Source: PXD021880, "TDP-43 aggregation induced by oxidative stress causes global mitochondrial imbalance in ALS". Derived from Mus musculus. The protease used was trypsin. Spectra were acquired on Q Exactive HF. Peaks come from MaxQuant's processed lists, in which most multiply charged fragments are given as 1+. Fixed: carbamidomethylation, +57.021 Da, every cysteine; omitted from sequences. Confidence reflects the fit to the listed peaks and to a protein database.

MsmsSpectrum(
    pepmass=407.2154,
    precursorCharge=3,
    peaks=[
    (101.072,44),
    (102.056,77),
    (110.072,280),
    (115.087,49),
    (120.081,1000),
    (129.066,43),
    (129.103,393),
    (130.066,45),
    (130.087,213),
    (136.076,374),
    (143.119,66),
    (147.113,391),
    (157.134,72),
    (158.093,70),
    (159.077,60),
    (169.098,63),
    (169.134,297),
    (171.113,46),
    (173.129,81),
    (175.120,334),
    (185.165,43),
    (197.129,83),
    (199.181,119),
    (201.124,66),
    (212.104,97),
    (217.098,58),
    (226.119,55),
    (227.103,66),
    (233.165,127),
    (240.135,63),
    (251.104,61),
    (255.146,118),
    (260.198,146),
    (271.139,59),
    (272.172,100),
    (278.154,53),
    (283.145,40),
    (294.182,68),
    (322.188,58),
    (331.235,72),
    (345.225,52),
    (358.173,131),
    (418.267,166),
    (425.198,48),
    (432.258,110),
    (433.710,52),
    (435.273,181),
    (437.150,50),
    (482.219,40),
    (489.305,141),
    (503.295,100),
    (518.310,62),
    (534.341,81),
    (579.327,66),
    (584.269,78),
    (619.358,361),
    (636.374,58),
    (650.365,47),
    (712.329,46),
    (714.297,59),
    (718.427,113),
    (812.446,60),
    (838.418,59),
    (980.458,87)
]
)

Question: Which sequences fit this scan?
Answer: DKGGPEFASALK
Match confidence: 0.99

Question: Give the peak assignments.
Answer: imm. F (120.081), y1-H2O+ (129.103), y1+ (147.113), y1-NH3+ (130.087), y4+ (418.267), y2+ (260.198), y5+ (489.305), b4+ (358.173), int GGP (212.104), b6+ (584.269), imm. E (102.056), y3+ (331.235), y4-NH3++ (201.124), b2-NH3+ (227.103), y6+ (636.374), b2-H2O+ (226.119)

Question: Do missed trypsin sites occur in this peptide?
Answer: The peptide has 1, after K2.

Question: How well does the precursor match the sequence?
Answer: Calculated m/z 407.2154 implies an error of -0.1 ppm.

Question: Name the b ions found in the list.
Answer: b4 and b6.